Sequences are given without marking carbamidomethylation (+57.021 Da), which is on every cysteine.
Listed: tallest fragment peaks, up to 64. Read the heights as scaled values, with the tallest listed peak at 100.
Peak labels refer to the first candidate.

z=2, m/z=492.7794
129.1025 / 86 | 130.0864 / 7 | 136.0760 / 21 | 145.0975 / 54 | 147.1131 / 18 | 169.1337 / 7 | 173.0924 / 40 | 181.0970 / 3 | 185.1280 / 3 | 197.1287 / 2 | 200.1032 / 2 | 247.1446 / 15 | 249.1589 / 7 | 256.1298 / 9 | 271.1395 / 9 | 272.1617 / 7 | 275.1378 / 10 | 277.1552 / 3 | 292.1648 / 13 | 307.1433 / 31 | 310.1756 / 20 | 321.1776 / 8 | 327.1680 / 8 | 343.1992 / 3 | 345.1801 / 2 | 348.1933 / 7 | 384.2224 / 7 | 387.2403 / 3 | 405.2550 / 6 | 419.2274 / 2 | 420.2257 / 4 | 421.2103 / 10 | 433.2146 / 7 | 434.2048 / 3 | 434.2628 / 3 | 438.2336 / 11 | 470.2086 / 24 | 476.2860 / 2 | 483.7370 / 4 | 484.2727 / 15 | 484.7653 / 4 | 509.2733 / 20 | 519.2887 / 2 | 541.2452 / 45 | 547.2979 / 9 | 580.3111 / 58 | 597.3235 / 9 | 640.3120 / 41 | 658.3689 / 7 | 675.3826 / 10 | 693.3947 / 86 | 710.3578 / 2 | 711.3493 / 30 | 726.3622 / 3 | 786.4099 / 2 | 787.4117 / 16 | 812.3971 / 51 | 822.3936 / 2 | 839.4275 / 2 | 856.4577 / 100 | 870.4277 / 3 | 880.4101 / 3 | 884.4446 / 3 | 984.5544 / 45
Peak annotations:
y1	147.1131
y2	310.1756
y3	438.2336
y4	509.2733
y5	580.3111
y6	693.3947
y7	856.4577
b2	292.1648
b3	405.2550
b4	476.2860
b6	675.3826
y1-H2O	129.1025
y1-NH3	130.0864
y3-NH3	421.2103
y7-NH3	839.4275
y7-NH3 2+	420.2257
b2-NH3	275.1378
b3-H2O	387.2403
precursor-NH3 2+	484.2727
precursor	984.5544
internal IA	185.1280
internal AQ	200.1032
internal YI-CO	249.1589
internal AAQ	271.1395
internal YI	277.1552
internal YIA	348.1933
internal IAAQ	384.2224
internal YIAA	419.2274
internal AAQY	434.2048
immonium Y	136.0760
Best candidate: KYIAAQYK (0.99)
Theoretical neutral mass: 983.5440 Da; Precursor mass error: +0.2 ppm; Matched intensity: 56%; Bonds covered: 7 of 7; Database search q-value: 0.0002; Measured neutral mass: 983.544 Da

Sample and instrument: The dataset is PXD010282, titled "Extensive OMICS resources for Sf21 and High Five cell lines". Species in the dataset: Spodoptera frugiperda and Trichoplusia ni. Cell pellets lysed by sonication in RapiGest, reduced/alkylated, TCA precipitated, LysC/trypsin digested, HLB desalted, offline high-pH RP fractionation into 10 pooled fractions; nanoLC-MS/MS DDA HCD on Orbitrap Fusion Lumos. The sample: strain: High Five; material: cells; extract: tryptic peptides, high pH reversed-phase prefractionated; method: MaxQuant Andromeda peak list, HCD FTMS. Proteolysis: trypsin. Where isotope peaks gave a fragment's charge, it was converted to its singly charged m/z.